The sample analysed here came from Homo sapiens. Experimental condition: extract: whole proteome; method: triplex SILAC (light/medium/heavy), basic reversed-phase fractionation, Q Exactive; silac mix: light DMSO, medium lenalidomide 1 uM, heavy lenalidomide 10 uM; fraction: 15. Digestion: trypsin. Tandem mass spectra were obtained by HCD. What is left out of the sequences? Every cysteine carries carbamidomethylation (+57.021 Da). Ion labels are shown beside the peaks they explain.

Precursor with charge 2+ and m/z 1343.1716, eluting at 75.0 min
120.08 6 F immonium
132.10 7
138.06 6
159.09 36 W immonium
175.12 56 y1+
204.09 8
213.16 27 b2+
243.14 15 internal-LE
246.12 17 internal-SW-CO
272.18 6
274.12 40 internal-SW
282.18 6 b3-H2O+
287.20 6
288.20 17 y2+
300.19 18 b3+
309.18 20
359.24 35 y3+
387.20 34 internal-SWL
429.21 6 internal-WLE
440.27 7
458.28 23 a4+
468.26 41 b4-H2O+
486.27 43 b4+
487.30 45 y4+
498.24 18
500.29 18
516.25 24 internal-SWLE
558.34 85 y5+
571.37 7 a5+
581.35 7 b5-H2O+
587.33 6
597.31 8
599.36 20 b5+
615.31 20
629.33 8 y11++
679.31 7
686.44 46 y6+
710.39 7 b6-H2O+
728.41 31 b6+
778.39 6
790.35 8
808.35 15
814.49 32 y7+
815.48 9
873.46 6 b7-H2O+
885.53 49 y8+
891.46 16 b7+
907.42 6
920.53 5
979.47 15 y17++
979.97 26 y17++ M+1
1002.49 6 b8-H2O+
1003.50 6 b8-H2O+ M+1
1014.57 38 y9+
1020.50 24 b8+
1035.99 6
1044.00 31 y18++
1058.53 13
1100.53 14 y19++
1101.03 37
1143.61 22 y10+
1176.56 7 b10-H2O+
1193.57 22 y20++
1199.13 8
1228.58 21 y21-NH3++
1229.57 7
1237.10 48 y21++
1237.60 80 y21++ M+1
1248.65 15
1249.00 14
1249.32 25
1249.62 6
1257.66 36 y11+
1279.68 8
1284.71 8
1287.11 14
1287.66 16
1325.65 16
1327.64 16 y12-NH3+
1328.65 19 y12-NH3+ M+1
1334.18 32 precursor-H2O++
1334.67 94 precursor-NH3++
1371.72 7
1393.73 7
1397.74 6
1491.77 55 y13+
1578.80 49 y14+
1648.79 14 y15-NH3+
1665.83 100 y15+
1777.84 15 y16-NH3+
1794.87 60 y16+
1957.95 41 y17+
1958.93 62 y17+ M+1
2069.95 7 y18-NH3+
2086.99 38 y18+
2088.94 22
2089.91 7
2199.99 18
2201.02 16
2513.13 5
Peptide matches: {"IVSWLEYESSFSNEEAQKAQALR": 0.99}
Elemental formula: C119H181N31O40
Mass error: +7.6 ppm
Intensity explained: 79%
Backbone bonds with an ion: 20 of 22
Protein match: Peptidyl-prolyl cis-trans isomerase FKBP4 (FKBP4, Q02790)
Observed mass: 2684.329 Da